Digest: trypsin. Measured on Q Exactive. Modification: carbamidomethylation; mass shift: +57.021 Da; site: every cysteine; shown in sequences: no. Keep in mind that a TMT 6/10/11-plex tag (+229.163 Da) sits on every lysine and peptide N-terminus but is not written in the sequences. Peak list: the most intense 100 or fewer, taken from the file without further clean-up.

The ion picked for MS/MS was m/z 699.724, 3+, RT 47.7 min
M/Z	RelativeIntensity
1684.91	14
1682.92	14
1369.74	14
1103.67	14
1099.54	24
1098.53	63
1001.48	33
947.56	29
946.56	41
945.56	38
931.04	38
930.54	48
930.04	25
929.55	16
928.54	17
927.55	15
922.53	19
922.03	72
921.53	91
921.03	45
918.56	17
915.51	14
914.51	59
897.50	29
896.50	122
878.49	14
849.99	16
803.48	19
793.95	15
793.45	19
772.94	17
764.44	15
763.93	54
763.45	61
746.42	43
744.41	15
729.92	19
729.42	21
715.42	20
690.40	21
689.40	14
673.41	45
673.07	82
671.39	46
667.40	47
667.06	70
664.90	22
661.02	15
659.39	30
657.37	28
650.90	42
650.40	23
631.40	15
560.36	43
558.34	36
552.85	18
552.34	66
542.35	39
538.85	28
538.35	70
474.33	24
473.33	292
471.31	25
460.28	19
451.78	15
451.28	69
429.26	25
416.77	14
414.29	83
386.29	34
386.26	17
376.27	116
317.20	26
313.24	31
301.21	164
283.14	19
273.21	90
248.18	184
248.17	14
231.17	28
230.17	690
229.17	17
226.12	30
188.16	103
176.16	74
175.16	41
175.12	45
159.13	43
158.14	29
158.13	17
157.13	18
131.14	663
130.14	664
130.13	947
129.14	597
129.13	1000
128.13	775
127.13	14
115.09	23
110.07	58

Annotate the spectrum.
376.27 (y1), 473.33 (y2), 301.21 (b1), 414.29 (b2), 471.31 (b3), 558.34 (b4), 659.39 (b5), 746.42 (b6), 1103.67 (b7), 552.34 (b7 2+), 664.90 (b9 2+), 729.42 (b10 2+), 542.35 (y3-H3PO4), 671.39 (y4-H3PO4), 896.50 (y6-H3PO4), 793.45 (y11-H3PO4 2+), 849.99 (y12-H3PO4 2+), 763.93 (b11-H3PO4 2+), 273.21 (a1), 386.29 (a2), 631.40 (a5), 667.06 (precursor-H3PO4 3+), 230.17 (whole tag), 127.13 (reporter ion), 128.13 (reporter ion), 129.13 (reporter ion), 129.14 (reporter ion), 130.13 (reporter ion), 130.14 (reporter ion), 131.14 (reporter ion), 231.17 (whole tag isotope), 474.33 (y2 isotope), 552.85 (b7 2+ isotope), 667.40 (precursor-H3PO4 3+ isotope), 729.92 (b10 2+ isotope), 793.95 (y11-H3PO4 2+ isotope), 897.50 (y6-H3PO4 isotope)

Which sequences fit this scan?
AIGSTSKPQES[+79.9663]PK (99%)